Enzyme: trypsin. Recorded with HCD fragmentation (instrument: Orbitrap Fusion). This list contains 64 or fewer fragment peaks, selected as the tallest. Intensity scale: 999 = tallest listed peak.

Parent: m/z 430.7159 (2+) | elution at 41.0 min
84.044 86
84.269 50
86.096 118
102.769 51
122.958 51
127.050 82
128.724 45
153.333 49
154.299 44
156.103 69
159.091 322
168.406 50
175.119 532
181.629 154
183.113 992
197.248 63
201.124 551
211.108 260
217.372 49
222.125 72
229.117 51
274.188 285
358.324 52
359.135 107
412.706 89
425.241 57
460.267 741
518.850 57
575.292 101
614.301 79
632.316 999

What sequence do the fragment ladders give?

Converting the precursor at m/z 430.7159 (2+) to neutral mass gives 859.417 Da.

The y series is read from the C-terminus and starts from water plus a proton (19.018):
y1 175.119: +156.101 = R
y2 274.188: +99.069 = V
y3 460.267: +186.079 = W
y4 575.292: +115.025 = D
y5 632.316: +57.024 = G
Mass difference, last y ion to MH+: 228.11 = possibly D + L/I, or E + V, or M + P

What the steps support is <228.11>GDWVR; they leave the rest open.

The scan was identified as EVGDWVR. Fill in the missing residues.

228.11 = EV (calculated 228.111)
Its calculated mass is 859.419 Da, and the precursor gives 859.417.

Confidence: near certain, 99%
Fragment assignments: y_1 +R at 175.119 | y_2 +V at 274.188 | y_3 +W at 460.267 | y_4 +D at 575.292 | y_5 +G at 632.316 | b_2 +EV at 229.117 | y_5-H2O at 614.301 | b_2-H2O at 211.108 | a_2 at 201.124 | internal-GDW at 359.135 | imm(E-H2O) at 84.044 | imm(W) at 159.091